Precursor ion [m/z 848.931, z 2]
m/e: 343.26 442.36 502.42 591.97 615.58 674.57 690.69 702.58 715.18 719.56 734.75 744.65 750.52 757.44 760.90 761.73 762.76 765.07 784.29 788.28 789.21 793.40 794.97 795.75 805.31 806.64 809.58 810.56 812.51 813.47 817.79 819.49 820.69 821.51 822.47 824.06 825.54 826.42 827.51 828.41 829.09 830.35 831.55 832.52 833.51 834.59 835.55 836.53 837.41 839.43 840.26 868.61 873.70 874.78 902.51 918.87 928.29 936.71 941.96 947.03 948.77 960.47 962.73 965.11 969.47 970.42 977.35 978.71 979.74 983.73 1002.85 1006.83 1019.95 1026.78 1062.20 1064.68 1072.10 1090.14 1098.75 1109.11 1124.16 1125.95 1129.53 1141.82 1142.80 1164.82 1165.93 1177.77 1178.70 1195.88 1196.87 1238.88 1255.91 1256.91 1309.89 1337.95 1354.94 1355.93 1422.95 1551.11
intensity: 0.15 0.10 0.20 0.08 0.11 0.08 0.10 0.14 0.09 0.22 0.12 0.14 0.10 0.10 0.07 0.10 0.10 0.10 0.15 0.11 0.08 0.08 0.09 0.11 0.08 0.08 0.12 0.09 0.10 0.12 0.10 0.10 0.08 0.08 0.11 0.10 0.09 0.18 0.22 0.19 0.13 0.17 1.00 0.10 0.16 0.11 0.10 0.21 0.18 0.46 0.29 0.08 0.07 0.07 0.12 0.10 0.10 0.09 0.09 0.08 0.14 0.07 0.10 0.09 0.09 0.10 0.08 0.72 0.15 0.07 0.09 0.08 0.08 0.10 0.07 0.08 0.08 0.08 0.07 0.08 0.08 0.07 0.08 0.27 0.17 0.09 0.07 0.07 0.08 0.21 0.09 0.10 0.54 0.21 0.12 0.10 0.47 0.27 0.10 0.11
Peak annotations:
502.42,y4
615.58,y5
744.65,y6
831.55,y7
978.71,y8
1141.82,y9
1255.91,y10
1354.94,y11
734.75,y12^2
343.26,b3
442.36,b4
719.56,b6
1195.88,b10
1309.89,b11
1422.95,b12
1551.11,b13
702.58,b6-NH3
936.71,b8-NH3
1064.68,b9-H2O
1177.77,b10-H2O
1178.70,b10-NH3
839.43,prec-H2O^2
832.52,y7 isotope
979.74,y8 isotope
1142.80,y9 isotope
1196.87,b10 isotope
1256.91,y10 isotope
1355.93,y11 isotope
Best candidate: NDIVNYFSELNLQK (very high)
Elemental formula: C76H117N19O25; Calculated mass: 1695.8468 Da; Intensity explained: 46%; Bonds covered: 12 of 13; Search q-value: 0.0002

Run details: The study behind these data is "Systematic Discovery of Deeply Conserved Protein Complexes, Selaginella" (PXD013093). Organism(s): Selaginella moellendorffii. Recorded for this sample: run type: fraction series; material: green tissue; extract: native protein extract, size exclusion chromatography; fraction: SEC fraction 12. For digestion, trypsin was used. The mass spectrometer was Orbitrap Fusion Lumos. Low-resolution MS/MS; allow 0.5 m/z on fragment masses.